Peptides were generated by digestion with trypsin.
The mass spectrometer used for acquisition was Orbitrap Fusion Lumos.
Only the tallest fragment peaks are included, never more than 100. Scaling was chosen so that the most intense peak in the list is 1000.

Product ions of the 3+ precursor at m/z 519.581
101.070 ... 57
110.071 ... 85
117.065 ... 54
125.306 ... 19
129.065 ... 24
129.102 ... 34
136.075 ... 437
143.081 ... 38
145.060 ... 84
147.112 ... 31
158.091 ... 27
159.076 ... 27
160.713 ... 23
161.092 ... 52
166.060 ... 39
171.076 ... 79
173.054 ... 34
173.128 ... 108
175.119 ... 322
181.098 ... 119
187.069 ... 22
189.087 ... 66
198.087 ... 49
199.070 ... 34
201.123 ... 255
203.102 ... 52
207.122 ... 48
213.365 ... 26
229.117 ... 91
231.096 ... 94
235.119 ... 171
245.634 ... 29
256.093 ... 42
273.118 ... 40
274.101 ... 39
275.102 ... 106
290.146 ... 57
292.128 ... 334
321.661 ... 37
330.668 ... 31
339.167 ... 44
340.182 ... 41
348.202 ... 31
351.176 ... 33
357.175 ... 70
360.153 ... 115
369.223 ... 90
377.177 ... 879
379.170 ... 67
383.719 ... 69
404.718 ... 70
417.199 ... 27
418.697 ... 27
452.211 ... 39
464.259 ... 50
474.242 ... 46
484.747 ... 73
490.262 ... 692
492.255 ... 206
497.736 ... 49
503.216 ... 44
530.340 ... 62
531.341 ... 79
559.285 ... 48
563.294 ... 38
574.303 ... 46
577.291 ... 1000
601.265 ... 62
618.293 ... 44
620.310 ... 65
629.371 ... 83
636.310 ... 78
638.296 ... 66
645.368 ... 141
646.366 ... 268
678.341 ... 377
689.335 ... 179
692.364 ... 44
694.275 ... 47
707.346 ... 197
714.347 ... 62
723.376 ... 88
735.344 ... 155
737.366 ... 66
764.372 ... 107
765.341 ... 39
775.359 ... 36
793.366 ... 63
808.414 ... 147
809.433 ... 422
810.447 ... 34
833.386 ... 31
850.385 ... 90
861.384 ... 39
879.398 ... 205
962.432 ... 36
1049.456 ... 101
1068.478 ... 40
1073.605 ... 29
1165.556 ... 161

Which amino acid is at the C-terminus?
The residue is arginine (R).

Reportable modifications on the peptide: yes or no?
No, there is none to report.

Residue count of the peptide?
16 residues.

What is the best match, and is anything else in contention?
GSPHLSGAGDTSISDR (prob. 0.99)

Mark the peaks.
y5 (577.291), y3 (377.177), y4 (490.262), y6 (678.341), y1 (175.119), int. LS (201.123), b5 (492.255), b10 (879.398), b8 (707.346), b8-H2O (689.335), int. PH (235.119), y3-NH3 (360.153), int. LS-CO (173.128), b9 (764.372), b12-H2O (1049.456), y8 (850.385), immonium H (110.071), b2 (145.060), int. TS-H2O (171.076), b7 (636.310), b4 (379.170), int. TS (189.087), y7 (793.366), int. GA-CO (101.070), y2 (290.146), a2 (117.065), int. TS-CO (161.092), a5 (464.259), int. PH-CO (207.122), y5-H2O (559.285), b5-H2O (474.242), b7-H2O (618.293), int. GDT-H2O (256.093), y2-NH3 (273.118), int. GDT (274.101), b10-H2O (861.384), y9-H2O++ (452.211), int. PHLSGA (563.294), b11-H2O (962.432), y7-H2O (775.359), int. GD (173.054), a4 (351.176), y6-H2O++ (330.668), int. PHL (348.202), y4++ (245.634), int. DTSI (417.199), y1-NH3 (158.091), int. GA (129.065)

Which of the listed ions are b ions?
b2, b4, b5, b7, b8, b9 and b10.

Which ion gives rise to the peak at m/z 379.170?
What appears at m/z 379.170 is b4, namely the first 4 residues (GSPH), charge 1+.